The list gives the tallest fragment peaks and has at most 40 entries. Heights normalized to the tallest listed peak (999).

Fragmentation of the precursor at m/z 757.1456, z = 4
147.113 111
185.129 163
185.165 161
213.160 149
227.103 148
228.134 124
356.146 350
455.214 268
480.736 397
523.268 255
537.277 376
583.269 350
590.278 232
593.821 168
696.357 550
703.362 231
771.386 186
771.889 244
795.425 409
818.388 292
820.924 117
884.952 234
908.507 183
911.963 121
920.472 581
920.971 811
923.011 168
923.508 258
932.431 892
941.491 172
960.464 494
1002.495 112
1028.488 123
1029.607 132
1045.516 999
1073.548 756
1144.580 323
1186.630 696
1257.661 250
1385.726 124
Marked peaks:
147.11: y1
185.13: b2
185.17: int(LV-28)
213.16: int(LV)
227.10: int(PE)
228.13: int(VQ)
356.15: int(PEE)
455.21: int(PEEV)
480.74: b9^2
537.28: b10^2
583.27: int(PEEVQ)
590.28: y5
593.82: b11^2
696.36: int(PEEVQL)
703.36: y6
771.39: b14^2
771.89: b14^2 isotope
818.39: y7
820.92: b15^2
884.95: b16^2
911.96: y16-17^2
920.47: y16^2
920.97: y16^2 isotope
932.43: y8
941.49: b17^2
960.46: b9
1028.49: y9-17
1045.52: y9
1073.55: b10
1144.58: y10
1186.63: b11
1257.66: y11
1385.73: y12
Proposed peptide: IATNKESTDILPEEVQLVLNDLNDDVK
Confidence: 0.99
Could also be: none
Chemical formula: C130H217N33O49
Precursor error: +1.0 ppm
Intensity explained: 88%
Bond coverage: 14 of 26
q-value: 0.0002
Protein match: Pre-mRNA-splicing factor cwf28 (cwf28, O43031)
Protein positions: 125-151
Observed mass: 3024.553 Da
Residues the ladder does not order: I1-A2, T3-D9, P12-E14, N23-V26

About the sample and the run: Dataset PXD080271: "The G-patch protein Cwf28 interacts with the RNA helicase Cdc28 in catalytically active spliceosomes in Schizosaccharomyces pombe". Sample origin: Schizosaccharomyces pombe. The study asks which proteins associate with the essential fission yeast G-patch protein Cwf28, to place it within the spliceosome. Native Cwf28-containing complexes were isolated by tandem affinity purification from a TAP-tagged strain and identified by LC-MS/MS. Two biological replicates were each measured in technical duplicate, with no control pulldown. Recorded for this sample: strain: h- cwf28-TAP::KanMX4; genotype: Cwf28 C-terminally TAP-tagged; material: tandem affinity purification eluate from cells; treatment: bait: Cwf28-TAP; medium: YE + 5S, 32 °C; extract: tandem affinity purification, tryptic digest. Protease: trypsin. Fragmentation: HCD; instrument: LTQ Orbitrap Elite.